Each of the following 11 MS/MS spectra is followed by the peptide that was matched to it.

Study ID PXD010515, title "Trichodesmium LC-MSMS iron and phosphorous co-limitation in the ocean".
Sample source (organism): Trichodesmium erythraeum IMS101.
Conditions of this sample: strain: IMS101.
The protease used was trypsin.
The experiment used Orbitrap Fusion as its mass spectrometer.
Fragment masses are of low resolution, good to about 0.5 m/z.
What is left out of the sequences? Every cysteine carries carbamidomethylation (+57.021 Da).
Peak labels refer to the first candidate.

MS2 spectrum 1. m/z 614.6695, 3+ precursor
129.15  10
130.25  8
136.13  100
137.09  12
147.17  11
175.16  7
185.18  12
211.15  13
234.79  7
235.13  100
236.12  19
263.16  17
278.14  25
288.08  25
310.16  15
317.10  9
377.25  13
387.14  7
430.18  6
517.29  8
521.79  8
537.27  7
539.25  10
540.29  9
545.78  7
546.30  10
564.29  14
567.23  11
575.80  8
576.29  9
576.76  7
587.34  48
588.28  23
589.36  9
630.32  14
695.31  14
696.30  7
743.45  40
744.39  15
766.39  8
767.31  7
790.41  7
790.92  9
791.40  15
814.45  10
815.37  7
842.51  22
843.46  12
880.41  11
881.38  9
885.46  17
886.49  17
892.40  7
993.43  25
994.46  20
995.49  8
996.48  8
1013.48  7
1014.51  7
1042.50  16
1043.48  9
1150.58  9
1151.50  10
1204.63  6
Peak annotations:
imm(Y): 136.13
a2: 235.13
y5: 587.34
y2: 278.14
y5 iso1: 588.28
y9: 885.46
b2: 263.16
y3: 377.25
y1: 147.17
y1-H2O: 129.15
y8: 814.45
y11: 1150.58
y15++: 790.92
y11++: 576.29
y10: 1013.48
Possible peptides:
#1 YVTTNLHQAGGIPLVMK: firm
Protein: Dihydroxy-acid dehydratase (ilvD, Q11AD1)
Position in protein: 313-329
Organism: Trichodesmium erythraeum
Neutral mass: 1840.987 Da

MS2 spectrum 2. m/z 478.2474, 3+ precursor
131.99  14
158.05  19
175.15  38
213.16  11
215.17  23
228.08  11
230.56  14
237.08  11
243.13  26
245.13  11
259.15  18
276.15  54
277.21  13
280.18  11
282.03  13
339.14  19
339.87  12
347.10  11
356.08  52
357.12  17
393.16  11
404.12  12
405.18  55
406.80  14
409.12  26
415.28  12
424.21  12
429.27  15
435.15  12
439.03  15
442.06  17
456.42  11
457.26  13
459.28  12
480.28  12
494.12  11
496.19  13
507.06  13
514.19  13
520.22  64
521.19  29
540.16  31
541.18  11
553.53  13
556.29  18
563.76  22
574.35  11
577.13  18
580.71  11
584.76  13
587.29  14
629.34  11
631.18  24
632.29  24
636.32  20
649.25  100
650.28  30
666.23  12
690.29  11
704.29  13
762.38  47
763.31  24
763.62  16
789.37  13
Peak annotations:
y5: 649.25
y4: 520.22
y3: 405.18
y2: 276.15
b3: 356.08
y6: 762.38
y1: 175.15
b5-H2O: 540.16
y5 iso1: 650.28
y4 iso1: 521.19
b2: 243.13
y6 iso1: 763.31
y1-NH3: 158.05
b3-NH3: 339.14
y2-NH3: 259.15
b3 iso1: 357.12
a4 or y7-H2O++: 429.27
b4 or b8++: 457.26
b5-H2O iso1: 541.18
Possible peptides:
#1 NQLTTLLEDETR: firm
Protein: Uncharacterized protein (Tery_3039, Q10ZY4)
Position in protein: 141-152
Organism: Trichodesmium erythraeum
Neutral mass: 1431.720 Da

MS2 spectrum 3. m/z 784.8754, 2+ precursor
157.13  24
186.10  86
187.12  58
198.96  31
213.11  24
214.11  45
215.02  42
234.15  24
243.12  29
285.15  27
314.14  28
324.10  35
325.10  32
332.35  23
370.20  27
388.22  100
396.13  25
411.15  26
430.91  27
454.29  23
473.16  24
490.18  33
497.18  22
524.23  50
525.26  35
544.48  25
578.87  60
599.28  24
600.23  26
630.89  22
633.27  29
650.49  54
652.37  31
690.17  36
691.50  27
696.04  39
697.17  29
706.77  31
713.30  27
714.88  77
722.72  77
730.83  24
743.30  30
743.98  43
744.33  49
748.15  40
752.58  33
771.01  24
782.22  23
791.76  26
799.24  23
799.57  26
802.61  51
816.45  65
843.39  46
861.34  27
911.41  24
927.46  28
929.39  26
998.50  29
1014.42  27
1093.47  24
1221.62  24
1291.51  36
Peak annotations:
y4: 388.22
a2: 186.10
y10++: 578.87
b2: 214.11
b4-H2O: 324.10
a4: 314.14
y4-H2O: 370.20
b3: 285.15
b5-NH3: 396.13
y2: 234.15
Possible peptides:
#1 NVAGAVM[Oxidation]DM[Oxidation]LFPGSK: good
Protein: Cyanophycin synthetase (Tery_1965, Q113V7)
Position in protein: 470-484
Organism: Trichodesmium erythraeum
Neutral mass: 1567.736 Da

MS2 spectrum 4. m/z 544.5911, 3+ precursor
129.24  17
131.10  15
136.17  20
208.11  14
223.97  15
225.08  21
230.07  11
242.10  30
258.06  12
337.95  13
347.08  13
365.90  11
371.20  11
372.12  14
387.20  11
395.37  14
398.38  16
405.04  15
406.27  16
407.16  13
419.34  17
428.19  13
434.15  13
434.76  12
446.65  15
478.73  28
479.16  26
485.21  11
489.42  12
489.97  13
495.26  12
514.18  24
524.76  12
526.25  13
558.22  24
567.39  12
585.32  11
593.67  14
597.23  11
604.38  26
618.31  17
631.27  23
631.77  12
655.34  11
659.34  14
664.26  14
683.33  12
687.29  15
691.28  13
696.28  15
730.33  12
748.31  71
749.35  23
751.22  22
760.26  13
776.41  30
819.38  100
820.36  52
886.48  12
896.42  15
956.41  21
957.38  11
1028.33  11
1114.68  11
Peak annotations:
y7: 819.38
y6: 748.31
y7 iso1: 820.36
b2: 242.10
y8++: 478.73
y9++: 514.18
y10++: 558.22
y6 iso1: 749.35
y11++: 631.27
y8: 956.41
b2-NH3: 225.08
y12++: 696.28
b6-NH3: 659.34
y5: 691.28
y3: 434.15
y6-H2O: 730.33
y8 iso1: 957.38
b3: 371.20
y10: 1114.68
Possible peptides:
#1 LQEFSAHAGEQMQR: firm
Protein: Carboxyl-terminal-processing protease (Tery_2406, Q112F0)
Position in protein: 231-244
Organism: Trichodesmium erythraeum
Neutral mass: 1630.751 Da

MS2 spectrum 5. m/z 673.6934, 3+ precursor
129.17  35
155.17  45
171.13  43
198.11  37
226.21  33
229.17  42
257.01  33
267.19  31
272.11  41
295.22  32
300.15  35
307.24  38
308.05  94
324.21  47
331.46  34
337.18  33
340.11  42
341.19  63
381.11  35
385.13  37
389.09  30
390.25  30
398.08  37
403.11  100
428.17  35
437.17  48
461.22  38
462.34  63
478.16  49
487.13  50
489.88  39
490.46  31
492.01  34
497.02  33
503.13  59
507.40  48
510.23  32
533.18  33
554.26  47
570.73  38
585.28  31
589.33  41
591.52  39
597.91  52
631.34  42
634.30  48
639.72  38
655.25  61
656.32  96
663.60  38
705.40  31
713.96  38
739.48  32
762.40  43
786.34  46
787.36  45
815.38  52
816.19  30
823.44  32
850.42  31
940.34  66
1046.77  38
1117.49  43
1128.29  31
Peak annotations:
b4: 403.11
y4: 503.13
b7: 815.38
y8++: 489.88
b10++: 585.28
y7: 850.42
b7 iso1: 816.19
Possible peptides:
#1 MEAAILWLLQM[Oxidation]SLDQLK: good
Protein: UPF0754 membrane protein Tery_3973 (Tery_3973, Q10XM6)
Position in protein: 88-104
Organism: Trichodesmium erythraeum
Neutral mass: 2018.058 Da

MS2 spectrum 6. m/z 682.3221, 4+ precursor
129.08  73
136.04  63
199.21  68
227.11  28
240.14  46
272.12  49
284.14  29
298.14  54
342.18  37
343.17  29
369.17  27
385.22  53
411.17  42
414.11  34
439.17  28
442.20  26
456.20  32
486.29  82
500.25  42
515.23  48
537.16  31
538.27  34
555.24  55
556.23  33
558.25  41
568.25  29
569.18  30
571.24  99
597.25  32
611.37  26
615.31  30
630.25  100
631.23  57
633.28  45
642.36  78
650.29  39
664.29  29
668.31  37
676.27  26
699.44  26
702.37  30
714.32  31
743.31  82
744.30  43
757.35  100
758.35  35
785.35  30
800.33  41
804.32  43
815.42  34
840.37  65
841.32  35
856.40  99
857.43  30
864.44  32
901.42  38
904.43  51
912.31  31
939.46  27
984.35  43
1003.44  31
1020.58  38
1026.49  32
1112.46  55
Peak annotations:
y5: 630.25
y7: 856.40
y6: 743.31
y1-H2O: 129.08
imm(Y): 136.04
b5: 555.24
y10: 1112.46
y4: 515.23
b2-H2O: 240.14
y6 iso1: 744.30
y8: 984.35
b6-H2O: 650.29
b6: 668.31
b7: 815.42
y7 iso1: 857.43
y2: 284.14
Possible peptides:
#1 EKPAELFYDNLM[Oxidation]M[Oxidation]GAQLIDCAHK: firm
Protein: GDP-L-fucose synthase (fcl, Q118X7)
Position in protein: 79-101
Organism: Trichodesmium erythraeum
Neutral mass: 2725.259 Da

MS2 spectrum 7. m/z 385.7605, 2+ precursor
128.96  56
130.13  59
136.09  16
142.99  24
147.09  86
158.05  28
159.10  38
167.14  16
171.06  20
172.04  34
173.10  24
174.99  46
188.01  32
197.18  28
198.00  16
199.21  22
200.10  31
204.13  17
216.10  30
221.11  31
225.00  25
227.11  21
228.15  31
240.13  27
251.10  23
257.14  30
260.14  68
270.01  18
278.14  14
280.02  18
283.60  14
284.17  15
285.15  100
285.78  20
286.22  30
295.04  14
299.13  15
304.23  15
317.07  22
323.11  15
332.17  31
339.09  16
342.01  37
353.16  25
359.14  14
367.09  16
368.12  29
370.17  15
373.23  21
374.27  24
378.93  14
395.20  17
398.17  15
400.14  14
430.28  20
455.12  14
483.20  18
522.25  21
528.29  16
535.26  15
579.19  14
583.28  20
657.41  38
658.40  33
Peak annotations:
b3: 285.15
y1: 147.09
y2: 260.14
y6: 657.41
a3: 257.14
a2: 142.99
y3: 373.23
b2: 171.06
b4: 398.17
Possible peptides:
#1 LGNILLK: firm
Protein: Sulfotransferase (Tery_2859, Q110P1)
Position in protein: 474-480
Organism: Trichodesmium erythraeum
Neutral mass: 769.506 Da

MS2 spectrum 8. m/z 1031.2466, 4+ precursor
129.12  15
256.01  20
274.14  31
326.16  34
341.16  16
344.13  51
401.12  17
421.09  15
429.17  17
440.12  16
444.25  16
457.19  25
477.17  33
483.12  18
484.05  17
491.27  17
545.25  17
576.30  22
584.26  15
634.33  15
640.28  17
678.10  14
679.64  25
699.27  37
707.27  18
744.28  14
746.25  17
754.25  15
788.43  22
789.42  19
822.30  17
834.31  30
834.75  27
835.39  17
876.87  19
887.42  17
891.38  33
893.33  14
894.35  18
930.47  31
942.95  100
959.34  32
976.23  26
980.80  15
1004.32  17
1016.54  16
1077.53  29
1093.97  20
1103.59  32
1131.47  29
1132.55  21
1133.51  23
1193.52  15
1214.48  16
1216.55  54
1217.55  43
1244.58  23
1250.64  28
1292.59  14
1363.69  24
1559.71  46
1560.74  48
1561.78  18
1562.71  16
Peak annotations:
y12: 1216.55
b3: 344.13
y12 iso1: 1217.55
b3-H2O: 326.16
y20++ or b29+++: 1077.53
b23-H2O++: 1250.64
b4: 457.19
y13: 1363.69
y7: 707.27
a4: 429.17
y5: 491.27
y8: 822.30
b4-NH3: 440.12
y1-H2O: 129.12
y9: 893.33
Possible peptides:
#1 NTQILGVSADDINSHQEFCDSEGLKFPLLADTDGTVSK: good
Protein: thioredoxin-dependent peroxiredoxin (Tery_2703, Q111D2)
Position in protein: 97-134
Organism: Trichodesmium erythraeum
Neutral mass: 4120.957 Da

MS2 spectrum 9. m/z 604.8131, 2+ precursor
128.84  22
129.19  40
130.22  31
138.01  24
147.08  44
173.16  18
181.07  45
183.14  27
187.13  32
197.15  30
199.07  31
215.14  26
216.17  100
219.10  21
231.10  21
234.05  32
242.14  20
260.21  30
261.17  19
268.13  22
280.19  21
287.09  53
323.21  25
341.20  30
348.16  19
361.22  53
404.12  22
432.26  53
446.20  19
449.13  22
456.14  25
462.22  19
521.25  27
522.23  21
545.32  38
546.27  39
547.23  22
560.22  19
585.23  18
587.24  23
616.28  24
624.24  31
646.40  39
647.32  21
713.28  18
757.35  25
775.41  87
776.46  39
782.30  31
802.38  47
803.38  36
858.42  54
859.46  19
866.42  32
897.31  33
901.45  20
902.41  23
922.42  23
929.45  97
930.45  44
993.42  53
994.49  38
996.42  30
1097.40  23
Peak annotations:
b2: 216.17
y7: 775.41
y3: 361.22
y4: 432.26
b3: 287.09
y9: 993.42
y1: 147.08
y6: 646.40
y7 iso1: 776.46
y9 iso1: 994.49
y5: 545.32
b2-NH3: 199.07
y2: 260.21
y8: 922.42
y6 iso1: 647.32
y2-H2O: 242.14
y8++: 462.22
Possible peptides:
#1 SQAM[Oxidation]ETLATLK: firm
Protein: Exoribonuclease II (Tery_3730, Q10Y88)
Position in protein: 197-207
Organism: Trichodesmium erythraeum
Neutral mass: 1207.612 Da

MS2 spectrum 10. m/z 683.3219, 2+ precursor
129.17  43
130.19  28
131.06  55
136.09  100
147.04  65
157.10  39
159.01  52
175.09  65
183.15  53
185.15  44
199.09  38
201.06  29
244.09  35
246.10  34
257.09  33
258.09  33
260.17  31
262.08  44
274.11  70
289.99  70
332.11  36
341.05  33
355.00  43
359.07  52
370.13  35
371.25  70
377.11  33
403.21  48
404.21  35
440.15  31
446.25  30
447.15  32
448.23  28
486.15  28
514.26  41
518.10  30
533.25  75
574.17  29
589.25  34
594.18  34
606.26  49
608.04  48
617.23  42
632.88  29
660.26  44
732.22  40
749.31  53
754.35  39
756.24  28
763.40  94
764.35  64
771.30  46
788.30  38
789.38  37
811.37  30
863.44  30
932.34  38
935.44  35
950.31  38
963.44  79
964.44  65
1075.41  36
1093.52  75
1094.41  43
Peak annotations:
y6: 763.40
y8: 963.44
y4: 533.25
b2: 274.11
y1: 147.04
imm(W): 159.01
b3: 403.21
a2: 246.10
y2: 260.17
y3: 446.25
Possible peptides:
#1 LCESIDDSWLK: firm
Protein: KpsF/GutQ family protein (Tery_3105, Q10ZT6)
Position in protein: 25-35
Organism: Trichodesmium erythraeum
Neutral mass: 1364.629 Da

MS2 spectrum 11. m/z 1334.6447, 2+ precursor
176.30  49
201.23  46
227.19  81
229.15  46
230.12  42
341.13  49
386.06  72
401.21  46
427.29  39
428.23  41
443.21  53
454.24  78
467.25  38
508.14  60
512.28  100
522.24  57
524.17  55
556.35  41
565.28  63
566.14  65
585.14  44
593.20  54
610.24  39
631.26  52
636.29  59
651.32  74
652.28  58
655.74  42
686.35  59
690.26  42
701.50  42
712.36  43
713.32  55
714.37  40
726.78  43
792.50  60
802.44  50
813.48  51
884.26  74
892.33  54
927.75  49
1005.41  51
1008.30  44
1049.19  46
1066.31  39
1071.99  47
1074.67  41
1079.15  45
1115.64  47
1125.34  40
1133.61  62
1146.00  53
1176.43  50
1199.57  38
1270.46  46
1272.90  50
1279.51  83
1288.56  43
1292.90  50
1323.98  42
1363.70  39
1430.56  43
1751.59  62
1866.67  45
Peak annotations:
y4: 565.28
y10: 1133.61
y7: 792.50
y5: 636.29
b5: 593.20
y11++: 631.26
y10-H2O: 1115.64
b11-H2O: 1288.56
b6: 690.26
b4-H2O: 428.23
Possible peptides:
#1 TQTDFPIDWAMTQNNLGVAYINR: good
Protein: TPR repeat (Tery_2481, Q111Y5)
Organism: Trichodesmium erythraeum
Neutral mass: 2667.275 Da